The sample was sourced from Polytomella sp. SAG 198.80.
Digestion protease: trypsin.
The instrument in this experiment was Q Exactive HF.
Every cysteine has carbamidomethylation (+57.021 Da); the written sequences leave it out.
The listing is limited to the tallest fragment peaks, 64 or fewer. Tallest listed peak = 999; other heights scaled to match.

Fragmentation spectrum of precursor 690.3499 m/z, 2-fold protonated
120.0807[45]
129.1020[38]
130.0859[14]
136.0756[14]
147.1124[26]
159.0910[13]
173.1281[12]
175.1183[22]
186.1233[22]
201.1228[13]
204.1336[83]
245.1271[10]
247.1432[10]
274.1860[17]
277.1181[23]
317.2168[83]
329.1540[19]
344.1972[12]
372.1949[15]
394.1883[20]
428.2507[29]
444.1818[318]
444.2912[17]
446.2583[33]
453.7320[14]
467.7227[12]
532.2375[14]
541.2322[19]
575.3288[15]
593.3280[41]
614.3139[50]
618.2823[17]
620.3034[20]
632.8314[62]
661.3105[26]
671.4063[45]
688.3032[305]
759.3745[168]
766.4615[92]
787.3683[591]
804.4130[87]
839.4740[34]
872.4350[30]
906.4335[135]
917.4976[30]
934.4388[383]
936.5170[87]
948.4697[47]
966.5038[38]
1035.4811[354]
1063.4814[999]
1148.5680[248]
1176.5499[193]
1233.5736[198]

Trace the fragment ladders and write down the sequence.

The neutral mass of the precursor (m/z 690.3499, 2+) is 1378.685 Da.

Stepping through the y ions from the C-terminus, beginning from water plus a proton (19.018):
y1 147.1124: +128.0946 = K
y2 204.1336: +57.0212 = G
y3 317.2168: +113.0832 = L/I
y4 446.2583: +129.0415 = E
y5 593.3280: +147.0697 = F
y7 839.4740: +246.1460 = maybe F + V; order not shown
y8 936.5170: +97.0430 = P
MH+ exceeds the last y ion by 443.18, corresponding to a stretch of undetermined residues

b series, reading in from the N-terminus, initial value a proton (1.007):
b(n) 329.1540: +328.1467 = a stretch of undetermined residues
b(n) 444.1818: +115.0278 = D
b(n) 541.2322: +97.0504 = P
b(n) 688.3032: +147.0710 = F
b(n) 787.3683: +99.0651 = V
b(n) 934.4388: +147.0705 = F
b(n) 1063.4814: +129.0426 = E
b(n) 1176.5499: +113.0685 = L/I
b(n) 1233.5736: +57.0237 = G
Spacing between the final b ion and MH+ minus water: 128.11 = K

Partial sequence: {328.1467}DPFVFELGK. L stands for leucine or isoleucine, which have the same mass.

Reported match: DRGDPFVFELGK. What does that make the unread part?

- DRG: calculated 328.150, observed 328.1467
The whole peptide comes to 1378.688 Da, against 1378.685 measured.

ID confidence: 99%
Peak annotations: Imm-F 120.0807; y1-H2O 129.1020; y1-NH3 130.0859; y1 147.1124; y2-H2O 186.1233; y2 204.1336; PF internal 245.1271; FV internal 247.1432; FE internal 277.1181; y3 317.2168; b3 329.1540; PFV internal 344.1972; b7(2+) 394.1883; y4-H2O 428.2507; b4 444.1818; y4 446.2583; b8(2+) 467.7227; b9(2+) 532.2375; b5 541.2322; y5 593.3280; PFVFE internal 620.3034; y11(2+) 632.8314; b6 688.3032; a7 759.3745; b7 787.3683; y7 839.4740; b8 934.4388; y8 936.5170; a9 1035.4811; b9 1063.4814; a10 1148.5680; b10 1176.5499; b11 1233.5736